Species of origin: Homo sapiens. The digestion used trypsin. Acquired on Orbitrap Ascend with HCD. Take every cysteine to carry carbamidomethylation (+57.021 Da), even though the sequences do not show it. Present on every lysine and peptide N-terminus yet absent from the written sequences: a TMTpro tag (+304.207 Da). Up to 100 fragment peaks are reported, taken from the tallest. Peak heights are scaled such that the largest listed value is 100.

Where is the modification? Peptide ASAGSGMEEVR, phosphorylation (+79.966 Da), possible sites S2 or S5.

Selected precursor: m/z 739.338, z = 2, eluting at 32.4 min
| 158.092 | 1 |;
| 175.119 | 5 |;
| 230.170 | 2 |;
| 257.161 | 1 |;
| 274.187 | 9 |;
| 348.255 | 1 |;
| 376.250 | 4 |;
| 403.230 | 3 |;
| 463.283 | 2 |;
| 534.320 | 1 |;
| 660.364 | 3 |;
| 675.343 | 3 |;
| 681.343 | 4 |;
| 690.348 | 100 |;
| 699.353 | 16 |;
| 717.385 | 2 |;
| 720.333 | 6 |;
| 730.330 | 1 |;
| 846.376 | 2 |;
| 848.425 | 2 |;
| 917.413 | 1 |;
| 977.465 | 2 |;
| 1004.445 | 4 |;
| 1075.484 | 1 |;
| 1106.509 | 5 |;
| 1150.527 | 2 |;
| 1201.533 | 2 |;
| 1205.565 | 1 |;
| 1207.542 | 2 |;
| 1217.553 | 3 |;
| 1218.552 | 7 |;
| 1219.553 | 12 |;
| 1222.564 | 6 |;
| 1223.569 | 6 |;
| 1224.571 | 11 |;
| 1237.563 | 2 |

Localized to S5: ASAGS[Phospho]GMEEVR. The observation of b_2+ at 463.283 and b_3+ at 534.320 is consistent with S5 and inconsistent with S2.

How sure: 99%
What each peak is: 690.348 is p-H3PO4++ | 274.187 is y_2+ | 720.333 is y_6+ | 175.119 is y_1+ | 1106.509 is b_9-H3PO4+ | 1004.445 is y_10-H3PO4+ | 376.250 is b_1+ | 660.364 is b_5-H3PO4+ | 403.230 is y_3+ | 977.465 is b_8-H3PO4+ | 848.425 is b_7-H3PO4+ | 717.385 is b_6-H3PO4+ | 463.283 is b_2+ | 846.376 is y_8-H3PO4+ | 158.092 is y_1-NH3+ | 534.320 is b_3+ | 348.255 is a_1+ | 257.161 is y_2-NH3+ | 730.330 is p-H2O++ | 917.413 is y_9-H3PO4+ | 1205.565 is b_10-H3PO4+